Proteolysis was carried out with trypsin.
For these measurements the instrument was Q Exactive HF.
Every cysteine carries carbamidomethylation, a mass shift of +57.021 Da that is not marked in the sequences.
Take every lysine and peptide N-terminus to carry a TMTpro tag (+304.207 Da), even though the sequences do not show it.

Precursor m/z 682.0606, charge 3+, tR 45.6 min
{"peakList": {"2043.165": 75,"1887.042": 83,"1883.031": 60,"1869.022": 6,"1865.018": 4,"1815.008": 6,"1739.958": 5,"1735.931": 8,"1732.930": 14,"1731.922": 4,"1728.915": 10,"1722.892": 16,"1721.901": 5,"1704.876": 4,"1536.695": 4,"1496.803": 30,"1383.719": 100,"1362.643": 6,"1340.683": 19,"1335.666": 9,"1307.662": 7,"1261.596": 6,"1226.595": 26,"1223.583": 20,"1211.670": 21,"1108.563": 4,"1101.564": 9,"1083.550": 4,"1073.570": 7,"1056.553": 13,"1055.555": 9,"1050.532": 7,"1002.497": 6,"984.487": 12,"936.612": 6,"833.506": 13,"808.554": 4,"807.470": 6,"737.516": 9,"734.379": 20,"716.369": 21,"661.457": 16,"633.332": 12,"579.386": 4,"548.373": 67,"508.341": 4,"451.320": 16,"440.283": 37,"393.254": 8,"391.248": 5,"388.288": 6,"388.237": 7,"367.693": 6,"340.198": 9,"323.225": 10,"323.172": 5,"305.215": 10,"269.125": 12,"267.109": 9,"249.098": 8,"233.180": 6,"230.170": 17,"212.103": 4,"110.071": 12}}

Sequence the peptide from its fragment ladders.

The precursor, m/z 682.0606 with charge state 3+, has neutral mass 2043.160 Da.

The y ladder begins at 19.018 (water plus a proton) and is read from the C-terminus:
y1 451.320: +432.302 = K(+304.21)
y2 548.373: +97.053 = P
y3 661.457: +113.084 = L/I
y5 833.506: +172.049 = a gap consistent with D + G
y7 1108.563: +275.057 = a gap consistent with C(+57.02) + D
y9 1307.662: +199.099 = a gap consistent with A + Q
Final y -> MH+: 736.51 = K(+304.21) with the terminal +304.21

The b-ion series, read from the N-terminus, with a start of 1.007 (one proton):
b1 737.516: +736.509 = K(+304.21) with the terminal +304.21
b2 808.554: +71.038 = A
b3 936.612: +128.058 = Q
b5 1211.670: +275.058 = a gap consistent with C(+57.02) + D
b7 1383.719: +172.049 = a gap consistent with D + G
b8 1496.803: +113.084 = L/I
Remainder from the last b ion to MH+ minus water: 529.35 = a gap consistent with K(+304.21) + P

Result: KAQ[275.058 Da][172.049 Da]LPK, incomplete where a mass is shown. Each L may be isoleucine.

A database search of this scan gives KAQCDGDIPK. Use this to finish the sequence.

Gap 275.058 -> C[+57.0215]D (275.058)
Gap 172.049 -> GD (172.048)
Total: 2043.160 Da calculated, 2043.160 Da from the precursor.

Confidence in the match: 99%
Peak annotations: 305.215 (tag ion); 451.320 (y1+); 548.373 (y2+); 661.457 (y3+); 737.516 (b1+); 808.554 (b2+); 833.506 (y5+); 936.612 (b3+); 1108.563 (y7+); 1211.670 (b5+); 1307.662 (y9+); 1383.719 (b7+); 1496.803 (b8+)